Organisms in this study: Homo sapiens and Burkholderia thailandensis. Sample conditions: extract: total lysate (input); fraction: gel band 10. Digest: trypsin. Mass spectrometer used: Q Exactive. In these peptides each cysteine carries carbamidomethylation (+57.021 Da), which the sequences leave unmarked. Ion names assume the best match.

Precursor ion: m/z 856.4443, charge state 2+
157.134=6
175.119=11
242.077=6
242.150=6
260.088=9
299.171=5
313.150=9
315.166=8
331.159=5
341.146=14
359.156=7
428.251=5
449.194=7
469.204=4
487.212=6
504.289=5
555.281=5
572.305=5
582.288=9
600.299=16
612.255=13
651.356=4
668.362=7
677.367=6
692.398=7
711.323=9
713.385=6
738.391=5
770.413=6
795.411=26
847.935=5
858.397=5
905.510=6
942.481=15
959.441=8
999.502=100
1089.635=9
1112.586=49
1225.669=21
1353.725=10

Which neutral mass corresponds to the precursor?
1710.874 Da. Working: subtract the proton mass 1.00728 from the m/z, then multiply by 2.

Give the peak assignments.
175.119 = y1, 242.077 = b3-H2O, 242.150 = internal QL, 260.088 = b3, 315.166 = internal SVQ, 331.159 = a4, 341.146 = b4-H2O, 359.156 = b4, 428.251 = internal SVQL, 469.204 = b5-H2O, 487.212 = b5, 504.289 = y5, 572.305 = a6, 582.288 = b6-H2O, 600.299 = b6, 651.356 = y6, 668.362 = y13-H2O++, 677.367 = y13++, 713.385 = b7, 738.391 = y7, 795.411 = y8, 847.935 = precursor-NH3++, 942.481 = y9, 999.502 = y10, 1112.586 = y11, 1225.669 = y12, 1353.725 = y13

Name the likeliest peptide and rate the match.
GDSVQLIGFGSFGSGKR (very high, 99%)

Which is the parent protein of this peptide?
Bacterial DNA-binding family protein (C7S16_3582, A0AAW9D5C1, Burkholderia thailandensis), residues 39 to 55.

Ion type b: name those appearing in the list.
b3, b4, b5, b6 and b7.

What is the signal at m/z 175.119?
The signal at m/z 175.119 corresponds to y1, namely the last residue (R), charge 1+.

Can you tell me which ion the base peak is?
The peak at m/z 999.502 is y10: the last 10 residues (GFGSFGSGKR), charge 1+.